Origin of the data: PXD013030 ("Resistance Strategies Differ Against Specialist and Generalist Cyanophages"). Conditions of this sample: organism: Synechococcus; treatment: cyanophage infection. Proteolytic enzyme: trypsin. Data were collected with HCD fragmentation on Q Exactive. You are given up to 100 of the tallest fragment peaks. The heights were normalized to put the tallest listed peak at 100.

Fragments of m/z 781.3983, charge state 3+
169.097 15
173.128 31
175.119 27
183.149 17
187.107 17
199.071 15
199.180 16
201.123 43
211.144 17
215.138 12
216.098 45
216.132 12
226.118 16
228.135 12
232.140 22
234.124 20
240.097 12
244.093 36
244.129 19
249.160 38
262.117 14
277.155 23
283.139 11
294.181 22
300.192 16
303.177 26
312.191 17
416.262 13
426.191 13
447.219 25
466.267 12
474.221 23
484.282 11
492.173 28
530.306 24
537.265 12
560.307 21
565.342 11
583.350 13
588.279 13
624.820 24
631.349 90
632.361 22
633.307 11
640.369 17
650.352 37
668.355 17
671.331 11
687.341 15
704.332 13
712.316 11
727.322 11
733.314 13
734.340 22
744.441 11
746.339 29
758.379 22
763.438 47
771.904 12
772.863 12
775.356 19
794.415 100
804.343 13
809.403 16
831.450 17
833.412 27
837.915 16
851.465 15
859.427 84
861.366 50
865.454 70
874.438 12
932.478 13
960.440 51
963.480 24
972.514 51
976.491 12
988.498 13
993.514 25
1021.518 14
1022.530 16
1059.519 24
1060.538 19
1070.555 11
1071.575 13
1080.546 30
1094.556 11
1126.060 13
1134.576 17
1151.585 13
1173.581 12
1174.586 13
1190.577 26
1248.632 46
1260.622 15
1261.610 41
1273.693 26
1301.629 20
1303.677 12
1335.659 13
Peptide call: (+57.02)-GEPLTLGPANSPASQAYTNIAGR, probability 45% / GE(+57.02)PLTLGPANSPASQAYTNIAGR, probability 25% / other, probability 30%
The site of the modification is ambiguous.
Interpreted peaks for the first candidate:
175.119 → y(1)
232.140 → y(2)
303.177 → y(3)
416.262 → y(4)
530.306 → y(5)
631.349 → y(6)
794.415 → y(7)
865.454 → y(8)
993.514 → y(9)
1080.546 → y(10)
1151.585 → y(11)
1248.632 → y(12)
624.820 → y(12)^2
1335.659 → y(13)
809.403 → y(16)^2
837.915 → y(17)^2
244.093 → b(2)
668.355 → b(6)
1094.556 → b(11)
976.491 → y(9)-17
537.265 → b(5)-18
650.352 → b(6)-18
1173.581 → b(12)-18
216.098 → a(2)
640.369 → a(6)
226.118 → int. GPA
283.139 → int. PAN
294.181 → int. PLT-18
312.191 → int. PLT
1174.586 → b(12)-18 isotope